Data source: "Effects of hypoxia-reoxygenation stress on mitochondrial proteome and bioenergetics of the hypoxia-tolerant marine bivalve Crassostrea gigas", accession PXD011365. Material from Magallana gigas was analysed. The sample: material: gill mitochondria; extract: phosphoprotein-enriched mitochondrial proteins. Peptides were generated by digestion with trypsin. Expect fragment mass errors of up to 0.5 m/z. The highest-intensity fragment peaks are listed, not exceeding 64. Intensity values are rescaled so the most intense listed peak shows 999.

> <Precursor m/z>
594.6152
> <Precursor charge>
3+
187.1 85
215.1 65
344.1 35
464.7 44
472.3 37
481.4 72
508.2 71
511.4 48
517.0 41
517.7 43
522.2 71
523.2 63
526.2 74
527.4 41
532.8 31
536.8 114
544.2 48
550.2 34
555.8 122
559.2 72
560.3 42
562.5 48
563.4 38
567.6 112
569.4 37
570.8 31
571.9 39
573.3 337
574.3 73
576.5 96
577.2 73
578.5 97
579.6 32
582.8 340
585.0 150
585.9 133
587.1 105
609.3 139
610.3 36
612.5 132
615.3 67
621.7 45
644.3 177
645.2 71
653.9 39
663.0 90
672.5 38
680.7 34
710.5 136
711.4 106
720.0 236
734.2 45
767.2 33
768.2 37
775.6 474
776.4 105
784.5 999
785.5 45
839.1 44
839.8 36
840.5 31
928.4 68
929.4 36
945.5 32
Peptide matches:
1. DVENTIDRETSGNFGK	99%
PTMs: none; Molecular formula: C73H116N22O30; Mass error: +0.6 ppm; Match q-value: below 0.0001; Measured neutral mass: 1780.824 Da; Residues whose order the peaks leave open: D1-V2, D7-R8, G12-K16
Fragment matches:
522.2	y5
609.3	y6 +S
710.5	y7 +T
555.8	y10^2 +DRE
612.5	y11^2 +I
663.0	y12^2 +T
720.0	y13^2 +N
784.5	y14^2 +E
215.1	b2 +DV
344.1	b3 +E
559.2	b5 +NT
672.5	b6 +I
472.3	b8^2 +DR
536.8	b9^2 +E
775.6	y14-18^2
578.5	b10-18^2
644.3	a6
187.1	a2 or y2-17
610.3	y6 13C